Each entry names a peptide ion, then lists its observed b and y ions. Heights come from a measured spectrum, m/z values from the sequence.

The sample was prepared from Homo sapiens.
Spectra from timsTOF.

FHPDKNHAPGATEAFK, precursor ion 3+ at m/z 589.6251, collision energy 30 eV
285.135|0.840 (b2)
294.181|0.146 (y2)
365.218|0.331 (y3)
370.180|0.543 (b6++)
410.714|0.311 (y8++)
438.709|0.300 (b7++)
446.232|0.294 (y9++)
474.228|0.322 (b8++)
494.261|0.325 (y4)
514.762|0.375 (y10++)
522.754|0.316 (b9++)
586.783|0.246 (b11++)
595.309|0.165 (y5)
625.309|0.140 (b5)
635.831|0.199 (y12++)
666.346|0.151 (y6)
693.344|0.289 (y13++)
723.367|0.162 (y7)
737.347|0.269 (b14++)
741.870|1.000 (y14++)
810.400|0.199 (y15++)
810.881|0.193 (b15++)
820.420|0.468 (y8)
891.457|0.241 (y9)
947.448|0.165 (b8)
1028.516|0.286 (y10)
1142.559|0.224 (y11)

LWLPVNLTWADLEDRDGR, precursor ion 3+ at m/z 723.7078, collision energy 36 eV
232.140|0.200 (y2)
300.171|0.261 (b2)
347.167|0.145 (y3)
413.255|0.160 (b3)
430.715|0.140 (y7++)
488.228|0.108 (y8++)
503.268|0.117 (y4)
510.307|0.105 (b4)
523.747|0.154 (y9++)
616.786|0.188 (y10++)
618.295|0.068 (y5)
667.310|0.152 (y11++)
723.852|0.117 (y12++)
780.874|0.172 (y13++)
830.408|0.274 (y14++)
860.422|0.115 (y7)
878.934|1.000 (y15++)
935.476|0.568 (y16++)
969.491|0.140 (b16++)
975.449|0.115 (y8)
1028.516|0.140 (y17++)

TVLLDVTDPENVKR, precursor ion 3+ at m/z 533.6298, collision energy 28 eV
201.123|0.299 (b2)
303.214|0.384 (y2)
314.207|0.571 (b3)
371.714|0.571 (y6++)
402.282|0.362 (y3)
427.292|0.375 (b4)
429.227|0.223 (y7++)
479.751|0.277 (y8++)
516.325|0.504 (y4)
529.285|0.335 (y9++)
542.318|0.214 (b5)
586.799|0.911 (y10++)
641.387|0.147 (b6)
643.341|1.000 (y11++)
645.368|0.254 (y5)
699.883|0.710 (y12++)
742.421|0.754 (y6)
742.435|0.299 (b7)
857.448|0.504 (y7)
857.461|0.250 (b8)
958.495|0.567 (y8)
1057.564|0.295 (y9)
1172.591|0.714 (y10)
1296.668|0.245 (b12)

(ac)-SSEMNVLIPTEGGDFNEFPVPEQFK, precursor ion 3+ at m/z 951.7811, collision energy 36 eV
294.181|0.121 (y2)
346.124|0.258 (b3)
422.240|0.110 (y3)
422.732|0.351 (y7++)
477.165|0.117 (b4)
496.266|0.302 (y8++)
551.282|0.124 (y4)
591.208|0.066 (b5)
617.809|0.170 (y10++)
648.335|0.479 (y5)
690.276|0.296 (b6)
777.367|0.128 (y13++)
803.360|0.755 (b7)
805.878|0.208 (y14++)
844.456|0.108 (y7)
916.444|0.521 (b8)
920.923|0.124 (y16++)
969.449|1.000 (y17++)
991.525|0.225 (y8)
1025.991|0.397 (y18++)
1082.533|0.256 (y19++)
1120.567|0.110 (y9)
1234.610|0.093 (y10)
1381.679|0.132 (y11)
1496.706|0.102 (y12)

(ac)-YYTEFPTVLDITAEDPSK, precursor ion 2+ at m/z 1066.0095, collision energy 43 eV
331.198|0.385 (y3)
369.145|0.488 (b2)
446.225|0.463 (y4)
470.192|0.496 (b3)
575.267|0.229 (y5)
599.235|1.000 (b4)
646.304|0.565 (y6)
746.303|0.447 (b5)
747.352|0.410 (y7)
843.356|0.254 (b6)
860.436|0.291 (y8)
944.404|0.188 (b7)
975.463|0.197 (y9)
1043.472|0.225 (b8)
1088.547|0.246 (y10)
1156.556|0.205 (b9)
1187.615|0.385 (y11)
1271.583|0.307 (b10)
1384.667|0.098 (b11)
1385.716|0.397 (y13)
1532.784|0.160 (y14)
1685.795|0.139 (b14)

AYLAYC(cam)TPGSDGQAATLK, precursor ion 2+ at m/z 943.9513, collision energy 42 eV
235.108|0.361 (b2)
348.192|0.853 (b3)
361.245|0.787 (y3)
419.229|0.656 (b4)
432.282|0.369 (y4)
503.319|0.885 (y5)
582.292|0.434 (b5)
688.399|1.000 (y7)
742.323|0.508 (b6)
803.426|0.615 (y8)
843.371|0.549 (b7)
890.458|0.344 (y9)
940.423|0.402 (b8)
947.479|0.394 (y10)
1044.532|0.606 (y11)
1084.477|0.500 (b10)
1145.580|0.549 (y12)
1199.504|0.320 (b11)
1305.610|0.451 (y13)
1468.674|0.328 (y14)
1526.658|0.254 (b15)
1652.795|0.385 (y16)

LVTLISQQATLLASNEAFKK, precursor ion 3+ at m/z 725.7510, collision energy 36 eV
275.208|0.152 (y2)
314.207|0.372 (b3)
412.219|0.127 (y7++)
422.276|0.100 (y3)
427.292|0.499 (b4)
493.313|0.147 (y4)
504.280|0.069 (y9++)
540.376|0.216 (b5)
560.822|0.256 (y10++)
611.346|0.189 (y11++)
622.356|0.083 (y5)
627.408|0.078 (b6)
646.864|0.161 (y12++)
710.893|0.209 (y13++)
736.399|0.152 (y6)
774.923|0.169 (y14++)
818.439|1.000 (y15++)
823.431|0.352 (y7)
874.981|0.330 (y16++)
894.468|0.359 (y8)
931.523|0.176 (y17++)
954.562|0.058 (b9)
982.047|0.564 (y18++)
1007.552|0.196 (y9)
1031.581|0.163 (y19++)
1055.609|0.132 (b10)
1120.636|0.172 (y10)
1168.694|0.093 (b11)
1221.684|0.076 (y11)
1292.721|0.078 (y12)
1420.779|0.122 (y13)
1548.838|0.071 (y14)

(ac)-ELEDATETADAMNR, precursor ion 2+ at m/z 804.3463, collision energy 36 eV
285.145|0.482 (b2)
289.162|0.287 (y2)
414.187|1.000 (b3)
420.202|0.718 (y3)
491.239|0.467 (y4)
529.214|0.774 (b4)
600.251|0.708 (b5)
606.266|0.297 (y5)
677.304|0.549 (y6)
701.299|0.333 (b6)
778.351|0.328 (y7)
830.341|0.333 (b7)
907.394|0.344 (y8)
931.389|0.641 (b8)
1002.426|0.395 (b9)
1008.441|0.390 (y9)
1079.479|0.554 (y10)
1117.453|0.415 (b10)
1188.490|0.261 (b11)
1194.505|0.415 (y11)
1319.531|0.256 (b12)
1323.548|0.451 (y12)

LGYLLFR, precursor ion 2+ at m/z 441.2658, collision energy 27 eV
322.187|0.222 (y2)
334.176|0.167 (b3)
435.271|0.297 (y3)
447.260|0.076 (b4)
548.355|0.431 (y4)
711.419|0.246 (y5)
768.440|1.000 (y6)

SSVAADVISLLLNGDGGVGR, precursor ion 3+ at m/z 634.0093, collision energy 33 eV
232.140|0.434 (y2)
345.177|0.659 (b4)
416.214|0.798 (b5)
445.252|0.330 (y5)
531.241|0.318 (b6)
560.279|0.676 (y6)
617.300|1.000 (y7)
630.309|0.202 (b7)
731.343|0.994 (y8)
743.393|0.289 (b8)
830.425|0.301 (b9)
844.427|0.613 (y9)
957.511|0.630 (y10)

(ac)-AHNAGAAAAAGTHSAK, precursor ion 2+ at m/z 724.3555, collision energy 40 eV
251.114|0.723 (b2)
305.182|0.358 (y3)
365.157|0.636 (b3)
436.194|1.000 (b4)
442.241|0.584 (y4)
493.215|0.532 (b5)
564.253|0.520 (b6)
635.290|0.422 (b7)
671.347|0.208 (y7)
742.384|0.636 (y8)
813.421|0.538 (y9)
884.458|0.208 (y10)
905.422|0.301 (b11)
1006.470|0.185 (b12)
1012.517|0.757 (y12)
1083.554|0.156 (y13)
1197.597|0.335 (y14)